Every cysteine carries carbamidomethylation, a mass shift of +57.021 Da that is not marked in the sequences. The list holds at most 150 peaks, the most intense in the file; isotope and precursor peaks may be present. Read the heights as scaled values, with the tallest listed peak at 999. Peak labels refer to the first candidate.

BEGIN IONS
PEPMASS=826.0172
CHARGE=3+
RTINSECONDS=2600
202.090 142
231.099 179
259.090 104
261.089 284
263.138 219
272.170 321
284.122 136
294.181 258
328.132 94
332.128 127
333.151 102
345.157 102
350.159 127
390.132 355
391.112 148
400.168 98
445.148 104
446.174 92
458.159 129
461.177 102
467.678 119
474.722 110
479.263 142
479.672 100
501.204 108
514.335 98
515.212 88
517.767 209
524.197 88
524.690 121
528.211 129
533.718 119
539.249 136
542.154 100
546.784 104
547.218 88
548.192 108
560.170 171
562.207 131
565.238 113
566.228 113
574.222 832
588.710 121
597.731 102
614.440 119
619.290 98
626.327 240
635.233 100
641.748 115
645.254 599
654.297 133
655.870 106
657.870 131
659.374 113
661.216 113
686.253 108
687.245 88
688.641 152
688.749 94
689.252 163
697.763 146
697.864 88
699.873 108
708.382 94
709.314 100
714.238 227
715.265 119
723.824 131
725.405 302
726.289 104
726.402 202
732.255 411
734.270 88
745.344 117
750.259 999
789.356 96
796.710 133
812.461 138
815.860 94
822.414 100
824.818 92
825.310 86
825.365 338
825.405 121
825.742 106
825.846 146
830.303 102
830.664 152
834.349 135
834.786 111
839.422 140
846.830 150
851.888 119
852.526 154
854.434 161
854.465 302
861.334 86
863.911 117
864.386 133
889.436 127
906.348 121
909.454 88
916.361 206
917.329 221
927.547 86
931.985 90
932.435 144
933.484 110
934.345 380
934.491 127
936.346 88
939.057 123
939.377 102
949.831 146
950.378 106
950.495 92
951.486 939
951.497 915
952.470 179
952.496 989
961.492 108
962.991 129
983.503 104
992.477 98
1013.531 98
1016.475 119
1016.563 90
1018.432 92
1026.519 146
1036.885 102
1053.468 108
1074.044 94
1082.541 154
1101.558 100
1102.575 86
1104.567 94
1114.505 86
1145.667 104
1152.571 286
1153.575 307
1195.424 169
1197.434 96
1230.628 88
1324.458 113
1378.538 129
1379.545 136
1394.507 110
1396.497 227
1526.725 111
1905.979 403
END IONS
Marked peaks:
231.099,a2
259.090,b2
294.181,y2
332.128,int(EAM)
390.132,int(MEE)
479.263,y4
560.170,b5-H2O
626.327,y5
645.254,int(PSMEEA)
661.216,b6-H2O
708.382,y6-NH3
725.405,y6
726.402,y6 isotope
732.255,b7-H2O
750.259,b7
854.434,y7
863.911,y15++
906.348,a9
933.484,y8-H2O
934.345,b9
934.491,y8-H2O isotope
951.497,y8
952.496,y8 isotope
1082.541,y9
1153.575,y10
1394.507,b13
Possible identities: {"EEM[Oxidation]GDTAPSMEEAMPEVFGQFK": "99%"}
Mods: oxidation on M3 | Precursor mass error: +0.7 ppm | Intensity explained: 31% | Protein match: Pyruvate, phosphate dikinase (CCNA_01538, A0A0H3C7L8) | Position in protein: 307-328

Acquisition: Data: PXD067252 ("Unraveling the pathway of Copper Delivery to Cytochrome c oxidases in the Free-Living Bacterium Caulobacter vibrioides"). Origin (species): Caulobacter vibrioides NA1000. Recorded for this sample: strain: NA1000; material: whole cells. Digestion protease: trypsin. Mass spectrometer used: timsTOF Pro.